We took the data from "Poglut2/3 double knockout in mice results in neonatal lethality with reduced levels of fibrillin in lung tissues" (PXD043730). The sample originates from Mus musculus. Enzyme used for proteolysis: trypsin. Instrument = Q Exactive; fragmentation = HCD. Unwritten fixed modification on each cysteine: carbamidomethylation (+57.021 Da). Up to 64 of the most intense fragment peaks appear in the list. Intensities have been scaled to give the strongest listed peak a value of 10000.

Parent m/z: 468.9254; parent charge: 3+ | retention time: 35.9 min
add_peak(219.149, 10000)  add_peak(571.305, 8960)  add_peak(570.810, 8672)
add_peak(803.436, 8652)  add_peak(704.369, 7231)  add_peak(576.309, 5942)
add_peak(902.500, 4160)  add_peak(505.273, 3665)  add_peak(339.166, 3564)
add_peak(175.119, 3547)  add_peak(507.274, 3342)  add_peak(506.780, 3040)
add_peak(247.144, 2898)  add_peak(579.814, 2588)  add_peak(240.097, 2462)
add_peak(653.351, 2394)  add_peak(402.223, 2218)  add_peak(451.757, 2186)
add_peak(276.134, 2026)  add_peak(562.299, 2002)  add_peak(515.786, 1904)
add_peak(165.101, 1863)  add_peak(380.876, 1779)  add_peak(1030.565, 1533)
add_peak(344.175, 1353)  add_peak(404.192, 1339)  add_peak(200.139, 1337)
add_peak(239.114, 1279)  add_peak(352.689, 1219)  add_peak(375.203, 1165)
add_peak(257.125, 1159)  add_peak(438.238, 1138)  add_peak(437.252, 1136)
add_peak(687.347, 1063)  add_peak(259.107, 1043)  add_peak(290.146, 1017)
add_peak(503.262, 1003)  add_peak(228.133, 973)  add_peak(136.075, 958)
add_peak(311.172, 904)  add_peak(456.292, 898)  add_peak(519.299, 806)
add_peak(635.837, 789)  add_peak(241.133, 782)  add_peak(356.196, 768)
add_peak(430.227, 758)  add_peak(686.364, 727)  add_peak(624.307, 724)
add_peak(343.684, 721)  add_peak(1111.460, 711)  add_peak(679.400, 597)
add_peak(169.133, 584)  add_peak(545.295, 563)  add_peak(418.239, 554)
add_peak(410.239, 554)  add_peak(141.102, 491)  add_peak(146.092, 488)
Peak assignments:
  175.119 y1
  200.139 int(QV-CO)
  219.149 a2
  228.133 int(QV)
  247.144 b2
  257.125 int(QQ)
  276.134 int(FQ)
  290.146 y2
  343.684 y6-H2O²⁺
  344.175 y6-NH3²⁺
  352.689 y6²⁺
  356.196 int(QQV)
  375.203 b3
  402.223 y7²⁺
  404.192 int(FQQ)
  418.239 y3
  451.757 y8²⁺
  503.262 b4
  505.273 y4
  506.780 y9-H2O²⁺
  507.274 y9-NH3²⁺
  515.786 y9²⁺
  570.810 y10-H2O²⁺
  571.305 y10-NH3²⁺
  576.309 y5
  579.814 y10²⁺
  653.351 y11²⁺
  686.364 y6-H2O
  687.347 y6-NH3
  704.369 y6
  803.436 y7
  902.500 y8
  1030.565 y9
Top candidate: VFQQVVQASKDR (99%)
Mass error: +1.6 ppm
Share of listed intensity explained: 79%
Bond coverage: 11 of 11
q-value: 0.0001
Species: Mus musculus
Precursor neutral mass: 1403.754 Da
Order not shown by the fragments: none